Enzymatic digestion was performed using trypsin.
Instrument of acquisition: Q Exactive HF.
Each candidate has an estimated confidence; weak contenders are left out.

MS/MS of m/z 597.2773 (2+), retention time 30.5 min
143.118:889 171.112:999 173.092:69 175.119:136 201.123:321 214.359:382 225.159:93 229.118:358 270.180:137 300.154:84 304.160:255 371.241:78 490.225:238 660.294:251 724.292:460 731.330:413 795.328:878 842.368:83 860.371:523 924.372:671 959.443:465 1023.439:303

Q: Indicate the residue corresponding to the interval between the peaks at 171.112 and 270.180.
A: The spacing comes out at 99.068. That corresponds to valine (V), residue mass 99.068.

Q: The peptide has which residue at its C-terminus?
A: R = arginine.

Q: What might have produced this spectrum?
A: AVVEASM(ox)GEER [high, 99%]

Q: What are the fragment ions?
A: 175.119 (y1); 304.160 (y2); 490.225 (y4); 724.292 (y6); 795.328 (y7); 924.372 (y8); 1023.439 (y9); 171.112 (b2); 270.180 (b3); 660.294 (y6-CH4SO); 731.330 (y7-CH4SO); 860.371 (y8-CH4SO); 959.443 (y9-CH4SO); 143.118 (a2); 201.123 (int(VE-CO)); 229.118 (int(VE)); 300.154 (int(VEA))

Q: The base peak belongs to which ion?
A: The ion b2 accounts for m/z 171.112: the first 2 residues (AV), charge 1+.

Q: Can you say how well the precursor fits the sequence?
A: Taking 597.2770 as the calculated m/z, the error equals +0.5 ppm.